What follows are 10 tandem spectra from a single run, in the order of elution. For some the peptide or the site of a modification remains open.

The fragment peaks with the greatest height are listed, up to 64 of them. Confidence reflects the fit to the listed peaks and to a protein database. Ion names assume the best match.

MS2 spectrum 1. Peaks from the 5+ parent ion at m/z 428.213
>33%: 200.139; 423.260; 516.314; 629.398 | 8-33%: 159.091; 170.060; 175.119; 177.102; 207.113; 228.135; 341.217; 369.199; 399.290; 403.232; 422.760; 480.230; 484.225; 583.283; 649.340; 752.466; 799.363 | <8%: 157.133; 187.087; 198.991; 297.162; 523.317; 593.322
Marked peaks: 369.20: y(3), 484.23: y(4), 175.12: y(1), 159.09: immonium W, 799.36: y(7), 157.13: a(2)
Matches:
1. IAWEC[Carbamidomethyl]DHALKISEVDGHR via the M+1 peak	90%
Chemical formula: C92H142N28O29S; Backbone bonds with an ion: 4 of 17; Protein match: Flagellar brake protein YcgR (ycgR, Q88EQ6); Precursor neutral mass: 2136.029 Da (M+1 peak)

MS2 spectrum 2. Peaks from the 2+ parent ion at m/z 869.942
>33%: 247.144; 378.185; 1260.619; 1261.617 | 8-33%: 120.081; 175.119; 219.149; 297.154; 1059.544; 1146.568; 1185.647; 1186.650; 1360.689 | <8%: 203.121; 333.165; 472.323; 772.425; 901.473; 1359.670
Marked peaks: 247.14: b(2), 1261.62: y(12) M+1, 1260.62: y(12), 378.19: b(3), 1059.54: y(10), 219.15: a(2), 1146.57: y(11), 175.12: y(1), 120.08: immonium F, 1359.67: y(13), 901.47: y(8), 772.43: y(7), 472.32: y(4)
Matches:
1. VFMVNSGTEANDLAIR via the M+2 peak	99%
Chemical formula: C74H121N21O25S; Backbone bonds with an ion: 9 of 15; Protein match: Class 3 aminotransferase (PP_4154, Q88FE3); Precursor neutral mass: 1737.869 Da (M+2 peak)

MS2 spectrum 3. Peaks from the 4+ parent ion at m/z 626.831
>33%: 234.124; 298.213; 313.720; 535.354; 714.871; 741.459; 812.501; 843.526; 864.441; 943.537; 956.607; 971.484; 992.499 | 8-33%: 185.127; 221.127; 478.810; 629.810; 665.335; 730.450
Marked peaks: 313.72: y(5)(2+), 812.50: y(7), 714.87: b(13)(2+), 943.54: y(8), 741.46: y(6), 971.48: y(17)(2+), 185.13: AL internal
Matches:
1. VAYVKPHGALYNDMMADPLKLR via the M+2 peak	90%
Chemical formula: C113H180N30O30S2; Backbone bonds with an ion: 6 of 21; Protein match: 5-oxoprolinase subunit A 2 (pxpA2, Q88E89); Precursor neutral mass: 2503.295 Da (M+2 peak)

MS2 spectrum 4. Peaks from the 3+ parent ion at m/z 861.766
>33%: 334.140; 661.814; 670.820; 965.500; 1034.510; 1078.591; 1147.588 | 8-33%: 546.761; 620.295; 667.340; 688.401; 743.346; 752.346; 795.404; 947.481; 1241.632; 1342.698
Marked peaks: 965.50: y(8), 661.81: b(11)-H2O(2+), 670.82: b(11)(2+), 1078.59: y(9), 546.76: b(9)(2+), 795.40: y(6), 620.30: b(10)(2+), 752.35: b(12)(2+), 743.35: b(12)-H2O(2+), 667.34: y(5), 1241.63: y(10), 1342.70: y(11), 947.48: y(8)-H2O
Matches:
1. AINHERDQQFTYLGLQTLYDR via the M+2 peak	90%
Chemical formula: C114H173N33O36; Backbone bonds with an ion: 7 of 20; Protein match: Ribonucleoside-diphosphate reductase (nrdA, Q88NM8); Precursor neutral mass: 2582.276 Da (M+2 peak)

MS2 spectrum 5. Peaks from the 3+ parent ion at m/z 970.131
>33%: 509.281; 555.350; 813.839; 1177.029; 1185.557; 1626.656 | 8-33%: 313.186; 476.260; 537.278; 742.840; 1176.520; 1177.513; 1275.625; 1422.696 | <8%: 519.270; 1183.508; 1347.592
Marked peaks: 555.35: y(5), 1185.56: y(20)(2+), 1177.03: y(20)-NH3(2+), 509.28: a(5), 1275.63: y(11), 537.28: b(5), 1176.52: b(20)(2+), 1422.70: y(12), 313.19: b(3), 742.84: b(13)(2+), 1183.51: b(11)-NH3, 519.27: b(5)-H2O, 1347.59: b(12)
Matches:
1. IAQSHPMGYSQFHFGYWGEQPPTLK via the M+2 peak	90%
Chemical formula: C136H188N34O36S; Backbone bonds with an ion: 6 of 24; Protein match: Sorbitol dehydrogenase (PP_1660, Q88MB4); Precursor neutral mass: 2907.371 Da (M+2 peak)

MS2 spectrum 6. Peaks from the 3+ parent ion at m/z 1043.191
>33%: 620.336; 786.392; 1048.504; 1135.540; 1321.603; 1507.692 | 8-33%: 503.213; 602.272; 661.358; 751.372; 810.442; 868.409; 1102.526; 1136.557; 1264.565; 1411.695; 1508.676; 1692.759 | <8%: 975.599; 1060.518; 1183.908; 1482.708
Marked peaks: 1321.60: y(13), 620.34: y(6), 1048.50: y(10), 1507.69: y(14), 1135.54: y(11), 810.44: b(14)(2+), 751.37: y(7), 1692.76: y(16), 1264.57: y(12), 661.36: b(11)(2+), 975.60: b(9)
Matches:
1. IIHKLEAGIC[Carbamidomethyl]WINAWGESPAEMPVGGYK via the M+1 peak	90%
Chemical formula: C143H216N36O39S2; Backbone bonds with an ion: 10 of 27; Protein match: Betaine aldehyde dehydrogenase (betB, Q88CW7); Precursor neutral mass: 3126.551 Da (M+1 peak)

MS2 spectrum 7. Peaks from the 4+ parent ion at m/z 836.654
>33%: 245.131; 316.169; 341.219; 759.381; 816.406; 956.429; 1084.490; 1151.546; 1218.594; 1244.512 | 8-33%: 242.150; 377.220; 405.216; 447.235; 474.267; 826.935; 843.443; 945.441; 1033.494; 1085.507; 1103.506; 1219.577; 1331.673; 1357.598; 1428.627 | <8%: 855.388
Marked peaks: 816.41: y(8), 759.38: y(7), 1084.49: b(20)(2+), 945.44: y(9), 405.22: b(4), 1085.51: y(11)-H2O, 1103.51: y(11), 377.22: a(4), 242.15: b(3), 474.27: y(4)
Matches:
1. LGAYIGEGTTIM[Oxidation]HEGFVNFNAGTEGPGMIEGR via the M+2 peak	80%
2. LGAYIGEGTTIM[Oxidation]HEGFVN[Deamidated]FNAGTEGPGMIEGR via the M+1 peak	5%
The extra dalton could be deamidation or an isotope peak.
Protein match: 2,3,4,5-tetrahydropyridine-2,6-dicarboxylate N-succinyltransferase (dapD, Q88MP1); Precursor neutral mass: 3342.587 Da (M+2 peak)

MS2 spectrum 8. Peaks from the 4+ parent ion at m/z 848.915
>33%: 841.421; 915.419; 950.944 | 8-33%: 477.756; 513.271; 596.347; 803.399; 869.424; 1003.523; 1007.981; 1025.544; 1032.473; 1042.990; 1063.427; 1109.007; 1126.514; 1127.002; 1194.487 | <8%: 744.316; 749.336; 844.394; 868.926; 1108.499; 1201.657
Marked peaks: 915.42: y(15)(2+), 950.94: y(16)(2+), 841.42: b(8), 1032.47: y(17)(2+), 1025.54: b(10), 1126.51: y(19)(2+), 749.34: y(6)
Matches:
1. WQEALGGVIALSTYAPTFNDQHQLSAC[Carbamidomethyl]QQR via the M+3 peak	60%
Precursor neutral mass: 3391.631 Da (M+3 peak)

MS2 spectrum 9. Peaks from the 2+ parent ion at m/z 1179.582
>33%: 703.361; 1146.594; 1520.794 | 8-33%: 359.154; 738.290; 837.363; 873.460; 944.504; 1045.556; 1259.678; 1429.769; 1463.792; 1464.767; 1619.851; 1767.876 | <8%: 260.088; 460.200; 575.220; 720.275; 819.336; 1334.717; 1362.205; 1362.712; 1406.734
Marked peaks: 1520.79: y(16), 1146.59: y(12), 703.36: y(7), 873.46: y(9), 1619.85: y(17), 738.29: b(7), 1259.68: y(13), 1463.79: y(15), 944.50: y(10), 1045.56: y(11), 837.36: b(8), 359.15: b(4), 720.28: b(7)-H2O, 1406.73: y(14), 575.22: b(6), 460.20: b(5), 260.09: b(3), 819.34: b(8)-H2O
Matches:
1. DSGVTDYVGGFITTAGIGAEEVAK via the M+1 peak	98%
Chemical formula: C103H161N25O38; Backbone bonds with an ion: 14 of 23; Protein match: Methionine synthase (metH, Q88KB5); Precursor neutral mass: 2357.149 Da (M+1 peak)

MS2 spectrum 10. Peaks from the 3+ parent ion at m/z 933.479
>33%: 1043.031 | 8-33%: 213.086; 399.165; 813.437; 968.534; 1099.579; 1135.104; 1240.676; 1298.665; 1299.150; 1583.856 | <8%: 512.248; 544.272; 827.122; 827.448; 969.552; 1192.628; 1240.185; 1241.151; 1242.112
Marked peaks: 1043.03: y(18)(2+), 399.17: PDW internal, 1099.58: y(19)(2+), 813.44: y(7), 1298.67: y(22)(2+), 213.09: PD internal, 1192.63: y(20)(2+), 512.25: LPDW internal
Matches:
1. SLPDWLPDELARDYQLAPLDEAIR via the M+2 peak	60%
Precursor neutral mass: 2797.415 Da (M+2 peak)

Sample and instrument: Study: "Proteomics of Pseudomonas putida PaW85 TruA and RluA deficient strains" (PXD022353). The sample was prepared from Pseudomonas putida KT2440. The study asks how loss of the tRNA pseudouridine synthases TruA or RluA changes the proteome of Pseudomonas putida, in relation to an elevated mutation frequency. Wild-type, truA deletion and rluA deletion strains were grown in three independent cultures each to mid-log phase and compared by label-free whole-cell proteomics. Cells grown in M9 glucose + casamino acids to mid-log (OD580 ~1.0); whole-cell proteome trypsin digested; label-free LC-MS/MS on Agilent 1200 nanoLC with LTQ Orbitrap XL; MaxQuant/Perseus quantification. Experimental condition: strain: PaW85 (KT2440 isogenic); material: whole cells; genotype: truA deletion; medium: M9 glucose + casamino acids; time: mid-log phase. The digesting enzyme was trypsin. The spectra were recorded on LTQ Orbitrap XL.